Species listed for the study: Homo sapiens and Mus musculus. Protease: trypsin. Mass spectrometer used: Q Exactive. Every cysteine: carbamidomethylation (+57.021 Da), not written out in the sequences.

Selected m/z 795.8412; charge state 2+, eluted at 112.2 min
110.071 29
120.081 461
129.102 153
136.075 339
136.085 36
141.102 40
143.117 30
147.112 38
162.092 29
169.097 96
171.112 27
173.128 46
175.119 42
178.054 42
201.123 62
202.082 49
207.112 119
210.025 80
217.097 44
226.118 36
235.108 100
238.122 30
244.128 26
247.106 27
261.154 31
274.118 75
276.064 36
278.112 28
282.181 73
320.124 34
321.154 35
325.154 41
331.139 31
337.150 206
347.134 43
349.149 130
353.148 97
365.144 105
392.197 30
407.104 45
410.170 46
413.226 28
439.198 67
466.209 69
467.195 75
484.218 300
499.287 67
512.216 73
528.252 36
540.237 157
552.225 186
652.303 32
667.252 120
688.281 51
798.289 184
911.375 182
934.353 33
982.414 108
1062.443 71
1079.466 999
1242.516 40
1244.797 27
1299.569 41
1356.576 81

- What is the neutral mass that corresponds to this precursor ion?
  1589.668 Da, which is the difference m/z − 1.00728 multiplied by 2.

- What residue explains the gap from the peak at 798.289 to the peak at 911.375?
  Gap of 113.086 observed, consistent with residue mass 113.084 for leucine or isoleucine (L/I).

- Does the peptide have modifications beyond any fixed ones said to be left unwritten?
  The answer is no.

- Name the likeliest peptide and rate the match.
  1) FSGGYPALMDCMNK 99%

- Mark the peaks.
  [(147.112, "y1"), (261.154, "y2"), (392.197, "y3"), (552.225, "y4"), (667.252, "y5"), (798.289, "y6"), (911.375, "y7"), (982.414, "y8"), (1079.466, "y9"), (540.237, "y9++"), (1242.516, "y10"), (1356.576, "y12"), (235.108, "b2"), (349.149, "b4"), (512.216, "b5"), (129.102, "y1-H2O"), (244.128, "y2-NH3"), (1062.443, "y9-NH3"), (217.097, "b2-H2O"), (274.118, "b3-H2O"), (331.139, "b4-H2O"), (207.112, "a2"), (321.154, "a4"), (484.218, "a5"), (141.102, "int PA-CO"), (169.097, "int PA"), (202.082, "int SGG"), (276.064, "int DC"), (278.112, "int GGY"), (282.181, "int PAL"), (365.144, "int SGGY"), (407.104, "int MDC"), (688.281, "int PALMDC"), (120.081, "immonium F"), (136.075, "immonium Y")]